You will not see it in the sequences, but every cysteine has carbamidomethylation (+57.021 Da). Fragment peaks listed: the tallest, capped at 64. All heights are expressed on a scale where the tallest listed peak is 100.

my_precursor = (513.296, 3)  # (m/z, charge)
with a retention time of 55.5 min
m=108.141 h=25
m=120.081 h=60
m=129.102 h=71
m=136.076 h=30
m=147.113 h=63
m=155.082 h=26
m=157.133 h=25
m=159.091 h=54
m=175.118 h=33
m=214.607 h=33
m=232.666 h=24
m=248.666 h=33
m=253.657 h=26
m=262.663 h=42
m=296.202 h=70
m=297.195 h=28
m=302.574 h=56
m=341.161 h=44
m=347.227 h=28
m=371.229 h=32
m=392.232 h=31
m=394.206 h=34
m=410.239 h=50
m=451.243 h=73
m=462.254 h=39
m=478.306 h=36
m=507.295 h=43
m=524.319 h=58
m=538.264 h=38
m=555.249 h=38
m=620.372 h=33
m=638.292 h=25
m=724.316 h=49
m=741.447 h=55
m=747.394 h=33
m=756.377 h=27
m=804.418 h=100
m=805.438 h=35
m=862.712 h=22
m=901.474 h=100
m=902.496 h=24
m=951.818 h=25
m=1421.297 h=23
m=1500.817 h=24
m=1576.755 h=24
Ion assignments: y1 +K 147.11; y3 +TV 347.23; y4 +D 462.25; y6 +WV 747.39; y7 +G 804.42; y8 +P 901.47; y8²⁺ 451.24; b5 524.32; b5²⁺ 262.66; y1-H2O 129.10; y7-NH3²⁺ 394.21; b4-NH3 410.24; b5-H2O²⁺ 253.66; b6-NH3 620.37; parent-H2O³⁺ 507.30; int PG 155.08; int PGW 341.16; imm W 159.09
Peptide call: QGKLPIPGWVDTVK
Conf.: 99%
PTMs: none
Formula: C72H116N18O19
Matched intensity: 50%
Bonds covered: 7 of 13
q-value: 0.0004
Protein: 40S ribosomal protein S19 (ASPBRDRAFT_129408, A0A1L9UFX8)
Position in protein: 25-38
Species: Aspergillus brasiliensis
Precursor neutral mass: 1536.866 Da

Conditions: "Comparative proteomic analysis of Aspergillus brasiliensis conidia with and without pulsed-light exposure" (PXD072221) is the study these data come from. The sample is from Aspergillus brasiliensis CBS 101740. Recorded for this sample: strain: CBS 101740; material: conidia; treatment: pulsed light; dose: 1.24 J/cm2. The sample was digested using trypsin. The data come from Q Exactive HF.